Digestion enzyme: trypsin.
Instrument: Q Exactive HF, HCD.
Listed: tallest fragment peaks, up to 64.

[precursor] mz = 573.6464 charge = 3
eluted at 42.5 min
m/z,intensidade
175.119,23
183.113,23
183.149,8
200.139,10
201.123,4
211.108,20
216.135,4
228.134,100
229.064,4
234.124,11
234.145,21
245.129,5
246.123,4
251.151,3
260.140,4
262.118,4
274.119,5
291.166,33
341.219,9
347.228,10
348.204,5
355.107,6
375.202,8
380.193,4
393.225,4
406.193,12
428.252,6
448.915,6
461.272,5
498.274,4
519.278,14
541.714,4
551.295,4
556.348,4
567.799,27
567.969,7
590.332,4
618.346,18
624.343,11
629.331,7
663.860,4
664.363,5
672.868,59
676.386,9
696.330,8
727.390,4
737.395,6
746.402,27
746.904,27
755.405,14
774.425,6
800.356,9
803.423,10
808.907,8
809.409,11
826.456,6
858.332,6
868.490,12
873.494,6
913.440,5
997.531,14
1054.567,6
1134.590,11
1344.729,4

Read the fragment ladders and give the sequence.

The precursor's neutral mass is 1717.917 Da, given m/z 573.6464 and charge 3+.

With water plus a proton (19.018) as the starting point, the y ladder from the C-terminus reads:
y2 234.145: +215.127 = possibly K + S (order not shown)
y3 291.166: +57.021 = G
y4 406.193: +115.027 = D
y5 519.278: +113.085 = L/I
y6 618.346: +99.068 = V
y7 755.405: +137.059 = H
y8 868.490: +113.085 = L/I
y9 997.531: +129.041 = E
y10 1134.590: +137.059 = H
y12 1344.729: +210.139 = possibly L/I + P (order not shown)
Going from the last y ion to the whole peptide (MH+): 374.20 = residues not identified by this step

b series read N-terminus first; origin at a proton (1.007):
b2 228.134: +227.127 = possibly A + R, or L/I + N, or Q + V (order not shown)
b3 375.202: +147.068 = F

Putting the steps together: {227.127}F{210.139}HELHVLDG{215.127}. This is not a full sequence. L stands for leucine or isoleucine, which have the same mass.

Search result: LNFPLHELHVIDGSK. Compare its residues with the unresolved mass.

227.127: LN, 227.127 by calculation
210.139: PL, 210.137 by calculation
215.127: SK, 215.127 by calculation
Total: 1717.915 Da calculated, 1717.917 Da from the precursor.

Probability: 99%
Fragment ions: a2 200.139, b2-NH3 211.108, y2-H2O 216.135, b2 228.134, internal NF-CO 234.124, y2 234.145, internal FP 245.129, internal LH 251.151, y5++ 260.140, internal NF 262.118, y3 291.166, internal PLH 348.204, b3 375.202, internal LHE 380.193, y4 406.193, y12+++ 448.915, y5 519.278, b9++ 551.295, y10++ 567.799, precursor-NH3+++ 567.969, internal PLHEL 590.332, y6 618.346, y11++ 624.343, y12-H2O++ 663.860, y12-H2O++ isotope 664.363, y12++ 672.868, internal PLHELH 727.390, y7-H2O 737.395, y13++ 746.402, y13++ isotope 746.904, y7 755.405, y14++ 803.423, y8 868.490, y9 997.531, y10 1134.590, y12 1344.729